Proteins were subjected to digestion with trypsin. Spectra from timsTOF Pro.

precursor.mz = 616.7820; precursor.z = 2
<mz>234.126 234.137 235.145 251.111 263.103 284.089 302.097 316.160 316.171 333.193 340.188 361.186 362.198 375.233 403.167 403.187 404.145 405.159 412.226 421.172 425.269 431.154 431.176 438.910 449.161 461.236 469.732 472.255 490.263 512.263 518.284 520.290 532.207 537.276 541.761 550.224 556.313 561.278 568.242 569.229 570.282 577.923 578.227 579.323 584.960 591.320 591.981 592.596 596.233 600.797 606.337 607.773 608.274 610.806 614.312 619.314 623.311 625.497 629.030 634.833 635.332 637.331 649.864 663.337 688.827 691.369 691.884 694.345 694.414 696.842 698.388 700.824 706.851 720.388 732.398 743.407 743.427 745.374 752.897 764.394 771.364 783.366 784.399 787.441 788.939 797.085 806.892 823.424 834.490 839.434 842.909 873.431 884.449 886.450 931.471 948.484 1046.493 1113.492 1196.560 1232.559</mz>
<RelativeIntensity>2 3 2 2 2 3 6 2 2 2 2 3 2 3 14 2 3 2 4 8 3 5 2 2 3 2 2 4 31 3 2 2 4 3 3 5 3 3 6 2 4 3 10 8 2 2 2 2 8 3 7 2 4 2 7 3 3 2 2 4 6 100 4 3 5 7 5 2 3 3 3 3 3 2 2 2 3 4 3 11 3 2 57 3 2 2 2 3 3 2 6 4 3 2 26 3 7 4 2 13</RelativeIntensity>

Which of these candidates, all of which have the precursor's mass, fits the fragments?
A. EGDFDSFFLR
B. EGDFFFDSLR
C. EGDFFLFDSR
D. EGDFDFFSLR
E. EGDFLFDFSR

It is B, EGDFFFDSLR.

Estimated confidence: 99%
Assigned peaks: y3 375.233; y4 490.263; y5 637.331; y6 784.399; y7 931.471; y8 1046.493; b3 302.097; b4 449.161; b5 596.233; y4-H2O 472.255; y5-H2O 619.314; b3-H2O 284.089; b4-H2O 431.154; b5-H2O 578.227; a4 421.172; a5 568.242; precursor-H2O^2+ 607.773; precursor-NH3^2+ 608.274; precursor 1232.559; int(DF) 263.103